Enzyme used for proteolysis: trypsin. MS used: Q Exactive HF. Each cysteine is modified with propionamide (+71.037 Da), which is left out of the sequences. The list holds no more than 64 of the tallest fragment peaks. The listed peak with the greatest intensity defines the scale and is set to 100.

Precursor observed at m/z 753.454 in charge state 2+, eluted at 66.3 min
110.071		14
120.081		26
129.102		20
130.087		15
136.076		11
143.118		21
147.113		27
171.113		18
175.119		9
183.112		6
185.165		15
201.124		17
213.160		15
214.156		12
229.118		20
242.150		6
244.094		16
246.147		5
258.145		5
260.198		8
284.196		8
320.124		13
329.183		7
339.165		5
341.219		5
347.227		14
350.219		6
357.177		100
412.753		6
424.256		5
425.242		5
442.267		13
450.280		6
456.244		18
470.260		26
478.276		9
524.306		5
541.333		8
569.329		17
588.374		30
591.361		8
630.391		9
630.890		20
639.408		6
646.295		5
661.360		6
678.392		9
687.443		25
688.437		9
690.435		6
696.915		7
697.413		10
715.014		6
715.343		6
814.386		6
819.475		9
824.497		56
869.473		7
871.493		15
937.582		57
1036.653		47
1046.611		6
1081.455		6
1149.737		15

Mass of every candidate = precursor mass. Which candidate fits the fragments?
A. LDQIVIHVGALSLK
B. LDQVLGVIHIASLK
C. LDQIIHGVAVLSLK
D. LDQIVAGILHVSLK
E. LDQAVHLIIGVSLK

LDQIVIHVGALSLK (A). Per candidate, the matched b and y ions number 18 for A, 11 for B, 11 for C, 12 for D and 8 for E.

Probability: 99%
Peak labels:
imm. H	110.071
y1-H2O	129.102
y1-NH3	130.087
y1	147.113
IV-CO internal	185.165
a2	201.124
IV internal	213.160
QI-CO internal	214.156
b2	229.118
QI internal	242.150
DQ internal	244.094
y2	260.198
a3	329.183
b3-H2O	339.165
QIV internal	341.219
y3	347.227
VIH internal	350.219
b3	357.177
y8^2	412.753
a4	442.267
DQIV internal	456.244
b4	470.260
a5	541.333
b5	569.329
y6	588.374
y12-H2O^2	630.391
y12-NH3^2	630.890
y12^2	639.408
y7	687.443
y13^2	696.915
y13^2 13C	697.413
b7	819.475
y8	824.497
y9	937.582
y10	1036.653
b10	1046.611
y11	1149.737